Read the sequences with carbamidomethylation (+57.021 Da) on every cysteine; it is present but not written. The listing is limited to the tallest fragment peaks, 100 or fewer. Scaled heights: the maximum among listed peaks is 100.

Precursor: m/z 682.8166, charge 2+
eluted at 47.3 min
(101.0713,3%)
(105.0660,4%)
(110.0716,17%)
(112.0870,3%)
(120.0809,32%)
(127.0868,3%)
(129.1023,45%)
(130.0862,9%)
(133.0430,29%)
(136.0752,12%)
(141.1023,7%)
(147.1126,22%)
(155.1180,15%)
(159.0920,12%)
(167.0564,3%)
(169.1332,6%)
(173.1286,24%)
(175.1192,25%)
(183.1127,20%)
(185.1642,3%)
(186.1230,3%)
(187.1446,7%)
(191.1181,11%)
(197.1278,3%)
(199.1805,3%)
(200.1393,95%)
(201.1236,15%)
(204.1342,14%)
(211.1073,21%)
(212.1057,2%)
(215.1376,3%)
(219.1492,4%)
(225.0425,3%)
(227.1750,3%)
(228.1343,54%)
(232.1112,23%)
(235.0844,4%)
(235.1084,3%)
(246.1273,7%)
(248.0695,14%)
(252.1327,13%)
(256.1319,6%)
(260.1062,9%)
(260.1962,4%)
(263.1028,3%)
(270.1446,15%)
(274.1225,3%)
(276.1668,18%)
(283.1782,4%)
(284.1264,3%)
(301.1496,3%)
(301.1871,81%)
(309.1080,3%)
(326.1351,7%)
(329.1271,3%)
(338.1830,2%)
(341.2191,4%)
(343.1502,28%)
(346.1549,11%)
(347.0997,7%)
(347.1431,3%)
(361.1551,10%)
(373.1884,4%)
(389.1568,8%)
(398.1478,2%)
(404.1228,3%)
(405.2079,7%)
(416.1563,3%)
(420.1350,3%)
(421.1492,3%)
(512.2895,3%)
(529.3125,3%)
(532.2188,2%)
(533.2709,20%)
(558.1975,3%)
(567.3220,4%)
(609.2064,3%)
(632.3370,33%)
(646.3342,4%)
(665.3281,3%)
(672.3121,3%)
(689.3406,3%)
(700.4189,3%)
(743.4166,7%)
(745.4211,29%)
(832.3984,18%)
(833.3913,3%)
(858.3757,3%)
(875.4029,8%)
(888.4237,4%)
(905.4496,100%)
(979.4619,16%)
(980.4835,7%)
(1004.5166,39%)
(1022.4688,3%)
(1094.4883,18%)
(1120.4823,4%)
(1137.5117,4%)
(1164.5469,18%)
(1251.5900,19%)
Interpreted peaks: 147.1126 (y1) | 204.1342 (y2) | 301.1871 (y3) | 529.3125 (y5) | 689.3406 (y6) | 875.4029 (y8) | 1022.4688 (y9) | 228.1343 (b2) | 129.1023 (y1-H2O) | 130.0862 (y1-NH3) | 186.1230 (y2-H2O) | 283.1782 (y3-H2O) | 672.3121 (y6-NH3) | 858.3757 (y8-NH3) | 1120.4823 (y10-NH3) | 211.1073 (b2-NH3) | 326.1351 (b3-NH3) | 200.1393 (a2) | 347.0997 (internal GEC) | 404.1228 (internal GECG) | 120.0809 (imm(F)) | 133.0430 (imm(C(cam)))
Hits:
- NLDFGECGK(carb)PGK	65%
- NIDFGECGK(carb)PGK	25%

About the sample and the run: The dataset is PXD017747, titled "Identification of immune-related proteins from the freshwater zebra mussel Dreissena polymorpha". The sample originates from Dreissena polymorpha. Enzymatic digestion was performed using trypsin. Run on Q Exactive HF.